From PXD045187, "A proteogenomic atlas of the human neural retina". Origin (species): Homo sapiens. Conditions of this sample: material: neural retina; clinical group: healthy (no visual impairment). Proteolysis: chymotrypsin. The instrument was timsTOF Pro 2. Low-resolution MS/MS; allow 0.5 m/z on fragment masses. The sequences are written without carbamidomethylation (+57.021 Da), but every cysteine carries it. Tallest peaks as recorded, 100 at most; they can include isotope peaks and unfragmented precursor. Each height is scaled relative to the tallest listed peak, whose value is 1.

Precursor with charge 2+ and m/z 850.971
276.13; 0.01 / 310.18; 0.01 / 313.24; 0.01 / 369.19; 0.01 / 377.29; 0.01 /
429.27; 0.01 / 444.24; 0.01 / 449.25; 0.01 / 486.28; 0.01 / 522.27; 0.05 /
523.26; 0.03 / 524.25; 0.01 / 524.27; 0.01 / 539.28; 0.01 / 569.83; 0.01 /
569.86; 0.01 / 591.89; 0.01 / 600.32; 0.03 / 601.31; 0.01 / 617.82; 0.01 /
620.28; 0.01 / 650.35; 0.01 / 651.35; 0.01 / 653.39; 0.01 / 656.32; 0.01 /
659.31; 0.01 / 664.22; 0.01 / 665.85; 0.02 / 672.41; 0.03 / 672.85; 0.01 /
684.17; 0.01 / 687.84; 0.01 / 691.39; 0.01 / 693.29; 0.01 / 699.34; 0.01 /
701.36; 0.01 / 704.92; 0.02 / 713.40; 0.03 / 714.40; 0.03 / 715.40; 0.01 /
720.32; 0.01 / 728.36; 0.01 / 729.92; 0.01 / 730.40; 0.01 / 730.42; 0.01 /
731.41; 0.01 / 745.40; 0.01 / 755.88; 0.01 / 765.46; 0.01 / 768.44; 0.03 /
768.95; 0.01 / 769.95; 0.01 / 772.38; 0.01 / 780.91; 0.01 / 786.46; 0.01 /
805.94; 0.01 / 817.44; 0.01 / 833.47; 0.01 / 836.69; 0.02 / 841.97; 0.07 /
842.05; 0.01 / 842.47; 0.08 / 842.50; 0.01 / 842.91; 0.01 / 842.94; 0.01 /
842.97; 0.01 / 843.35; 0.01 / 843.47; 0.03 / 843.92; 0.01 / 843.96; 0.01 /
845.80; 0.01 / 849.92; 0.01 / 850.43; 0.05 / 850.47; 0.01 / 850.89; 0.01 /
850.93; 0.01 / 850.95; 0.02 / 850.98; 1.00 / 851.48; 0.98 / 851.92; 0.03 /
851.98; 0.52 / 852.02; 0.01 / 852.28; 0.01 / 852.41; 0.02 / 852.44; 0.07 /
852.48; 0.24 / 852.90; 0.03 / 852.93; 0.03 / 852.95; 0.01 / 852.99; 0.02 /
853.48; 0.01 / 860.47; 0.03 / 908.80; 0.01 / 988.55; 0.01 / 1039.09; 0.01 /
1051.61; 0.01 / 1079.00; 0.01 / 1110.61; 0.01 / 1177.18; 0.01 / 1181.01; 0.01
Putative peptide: ELDKNLKPIKPMQF, probability 0.99
Modified residues: none
Bonds covered: 8 of 13
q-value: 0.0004
Neutral mass: 1699.927 Da
Stretches of unproven order: E1-D3, P8-I9, P11-Q13
Fragment ions:
| m/z | ion |
|---|---|
| 276.13 | y2-H2O |
| 486.28 | b4 |
| 522.27 | y4 |
| 600.32 | b5 |
| 601.31 | b5 13C |
| 650.35 | y5 |
| 672.41 | y11++ |
| 713.40 | b6 |
| 745.40 | y6-H2O |
| 768.44 | b13++ |
| 841.97 | prec-H2O++ |
| 860.47 | y7 |
| 988.55 | y8 |
| 1051.61 | b9 |